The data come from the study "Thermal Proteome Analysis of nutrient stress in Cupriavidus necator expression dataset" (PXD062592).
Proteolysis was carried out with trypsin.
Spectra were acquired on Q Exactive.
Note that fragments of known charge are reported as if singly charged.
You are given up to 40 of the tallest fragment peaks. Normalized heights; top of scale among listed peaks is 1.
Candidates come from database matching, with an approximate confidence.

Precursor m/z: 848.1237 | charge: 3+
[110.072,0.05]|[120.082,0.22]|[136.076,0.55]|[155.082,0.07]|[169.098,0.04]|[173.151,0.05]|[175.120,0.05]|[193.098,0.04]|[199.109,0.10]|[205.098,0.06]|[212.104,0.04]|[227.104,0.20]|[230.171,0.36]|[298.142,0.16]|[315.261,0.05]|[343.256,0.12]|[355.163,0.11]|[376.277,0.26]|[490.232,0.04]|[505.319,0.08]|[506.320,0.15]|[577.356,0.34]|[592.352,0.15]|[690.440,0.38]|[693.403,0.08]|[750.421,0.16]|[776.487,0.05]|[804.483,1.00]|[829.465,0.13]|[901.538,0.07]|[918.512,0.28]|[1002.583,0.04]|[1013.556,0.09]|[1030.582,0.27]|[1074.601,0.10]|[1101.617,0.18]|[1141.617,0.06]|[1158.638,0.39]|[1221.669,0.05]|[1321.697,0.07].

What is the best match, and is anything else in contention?
1. [+229.1629]-LYAINPEAGYFGVAPGTSEK[+229.1629]: secure, 99%

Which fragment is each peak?
804.483 (b5+) | 136.076 (imm(Y)) | 1158.638 (b9+) | 690.440 (b4+) | 230.171 (cleaved tag) | 577.356 (b3+) | 918.512 (y7+) | 1030.582 (b7+) | 376.277 (y1+) | 120.082 (imm(F)) | 227.104 (internal PE) | 1101.617 (b8+) | 750.421 (y5+) | 298.142 (internal PEA) | 592.352 (y3+) | 506.320 (b2+) | 829.465 (y6-H2O+) | 343.256 (b1+) | 355.163 (internal PEAG) | 1074.601 (y9+) | 199.109 (internal PE-CO) | 1013.556 (b7-NH3+) | 505.319 (y2+) | 693.403 (y4+) | 155.082 (internal PG) | 1321.697 (b10+) | 901.538 (b6+) | 1141.617 (b9-NH3+) | 205.098 (internal FG) | 1221.669 (y10+) | 776.487 (a5+) | 315.261 (a1+) | 1002.583 (a7+) | 169.098 (internal AP) | 212.104 (internal NP)